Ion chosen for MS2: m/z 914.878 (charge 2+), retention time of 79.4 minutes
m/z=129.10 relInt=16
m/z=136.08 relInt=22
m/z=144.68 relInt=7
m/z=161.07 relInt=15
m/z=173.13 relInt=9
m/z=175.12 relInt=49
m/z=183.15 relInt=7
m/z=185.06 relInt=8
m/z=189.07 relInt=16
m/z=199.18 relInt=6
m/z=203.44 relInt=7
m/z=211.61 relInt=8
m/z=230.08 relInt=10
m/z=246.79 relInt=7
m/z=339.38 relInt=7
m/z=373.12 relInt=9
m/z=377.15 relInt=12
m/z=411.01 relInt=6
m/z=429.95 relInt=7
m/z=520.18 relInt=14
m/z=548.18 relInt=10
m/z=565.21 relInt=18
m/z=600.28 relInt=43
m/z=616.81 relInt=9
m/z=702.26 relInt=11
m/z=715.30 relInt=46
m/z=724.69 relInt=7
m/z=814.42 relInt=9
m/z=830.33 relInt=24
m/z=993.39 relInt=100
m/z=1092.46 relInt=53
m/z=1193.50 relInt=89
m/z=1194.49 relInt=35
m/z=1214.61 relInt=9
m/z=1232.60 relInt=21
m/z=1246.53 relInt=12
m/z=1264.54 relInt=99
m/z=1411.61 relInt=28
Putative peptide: GMDNFATVYDDFYDR
Confidence in the match: 99%
Lower-ranked matches: -
Molecular formula: C81H109N19O28S | Share of listed intensity explained: 75% | Bonds covered: 10 of 14 | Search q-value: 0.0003 | Species: Aspergillus brasiliensis | Precursor neutral mass: 1827.741 Da | Residues whose order the peaks leave open: G1-M2, D3-N4, F12-D14
Fragment assignments: 136.08 = immonium Y, 161.07 = a2, 175.12 = y1, 189.07 = b2, 230.08 = internal-DN, 377.15 = internal-DNF, 548.18 = b5-NH3, 565.21 = b5, 600.28 = y4, 715.30 = y5, 830.33 = y6, 993.39 = y7, 1092.46 = y8, 1193.50 = y9, 1246.53 = y10-H2O, 1264.54 = y10, 1411.61 = y11

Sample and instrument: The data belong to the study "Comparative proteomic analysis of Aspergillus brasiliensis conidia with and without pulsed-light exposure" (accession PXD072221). The sample originates from Aspergillus brasiliensis CBS 101740. Sample conditions: strain: CBS 101740; material: conidia; treatment: untreated control; dose: 0 J/cm2. Digestion: trypsin. Instrument: Q Exactive HF.